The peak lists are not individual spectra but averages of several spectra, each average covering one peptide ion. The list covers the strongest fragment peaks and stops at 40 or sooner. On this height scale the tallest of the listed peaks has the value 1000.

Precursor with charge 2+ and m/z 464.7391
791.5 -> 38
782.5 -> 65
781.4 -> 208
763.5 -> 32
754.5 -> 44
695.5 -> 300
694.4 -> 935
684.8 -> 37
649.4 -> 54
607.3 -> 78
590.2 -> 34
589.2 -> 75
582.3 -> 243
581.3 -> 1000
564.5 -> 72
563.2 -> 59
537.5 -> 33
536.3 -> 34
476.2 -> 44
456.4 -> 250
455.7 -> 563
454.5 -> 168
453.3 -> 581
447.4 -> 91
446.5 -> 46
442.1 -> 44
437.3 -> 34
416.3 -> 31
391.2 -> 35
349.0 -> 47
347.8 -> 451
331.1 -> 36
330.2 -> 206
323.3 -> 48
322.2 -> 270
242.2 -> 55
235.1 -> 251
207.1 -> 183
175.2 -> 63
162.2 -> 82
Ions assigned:
y1 175.2
y2 322.2
y3 453.3
y4 581.3
y5 694.4
y5²⁺ 347.8
y6 781.4
y6²⁺ 391.2
b2 235.1
b4 476.2
b5 607.3
b6 754.5
y6-H2O 763.5
b3-H2O 330.2
b5-H2O 589.2
a2 207.1
precursor-H2O²⁺ 455.7
y4 iso1 582.3
y5 iso1 695.5
y6 iso1 782.5
Suggested sequence: FSIQMFR, 99%
Mods: none
Formula: C43H65N11O10S
Cleavages seen: 6 of 6
Protein: Uromodulin (Umod, P27590)
Residues: 551-557
Species: Rattus norvegicus

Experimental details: This sample is of Rattus norvegicus origin. Peptides were fragmented with CID. Fragments were measured at unit resolution, so match them within 0.5 m/z.